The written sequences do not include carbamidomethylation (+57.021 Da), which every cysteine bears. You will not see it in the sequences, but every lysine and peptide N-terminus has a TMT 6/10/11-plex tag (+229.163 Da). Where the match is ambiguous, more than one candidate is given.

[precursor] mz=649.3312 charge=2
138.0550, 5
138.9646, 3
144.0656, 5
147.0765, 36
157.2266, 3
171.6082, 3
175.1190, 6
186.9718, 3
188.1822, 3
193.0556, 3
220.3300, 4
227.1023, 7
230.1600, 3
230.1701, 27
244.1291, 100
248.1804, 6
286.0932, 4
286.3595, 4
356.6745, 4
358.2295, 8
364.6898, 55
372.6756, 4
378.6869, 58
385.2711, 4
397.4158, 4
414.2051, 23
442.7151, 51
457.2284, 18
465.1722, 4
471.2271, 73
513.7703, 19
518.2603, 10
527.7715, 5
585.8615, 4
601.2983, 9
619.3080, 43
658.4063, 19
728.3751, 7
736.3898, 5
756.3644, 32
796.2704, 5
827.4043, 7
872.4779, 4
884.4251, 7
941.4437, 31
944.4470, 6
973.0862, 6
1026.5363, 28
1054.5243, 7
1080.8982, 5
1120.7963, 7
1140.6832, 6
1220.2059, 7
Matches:
- QCTHAGGLPQ (confidence 99%)
PTMs: only the fixed ones
Chemical formula: C51[13C]4H89N16[15N]O17S
Calculated mass: 1296.6448 Da
Mass error: +2.4 ppm
Explained intensity: 63%
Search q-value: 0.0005
Protein: Mucin-5AC (MUC5AC, P98088)
Organism: Homo sapiens
Neutral mass: 1296.648 Da
Termini: one end was not made by the enzyme
Peak annotations: 244.1291 y2, 471.2271 b7(2+), 442.7151 b6(2+), 619.3080 b3, 147.0765 y1, 756.3644 b4, 941.4437 b7, 1026.5363 a8, 230.1701 tag ion, 414.2051 b5(2+), 518.2603 b2, 601.2983 b3-H2O, 358.2295 b1, 728.3751 a4, 227.1023 y2-NH3, 884.4251 b6, 1054.5243 b8, 827.4043 b5, 527.7715 b8(2+)

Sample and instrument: Taxonomy: Homo sapiens. Recorded for this sample: material: lung tissue; clinical group: never-smoker lung adenocarcinoma without EGFR or ALK alteration; extract: tryptic peptides, high-pH reversed-phase fraction, global proteome; fraction: 22. The enzyme used for digestion was trypsin. Instrument used: Q Exactive. Fragmentation used: HCD.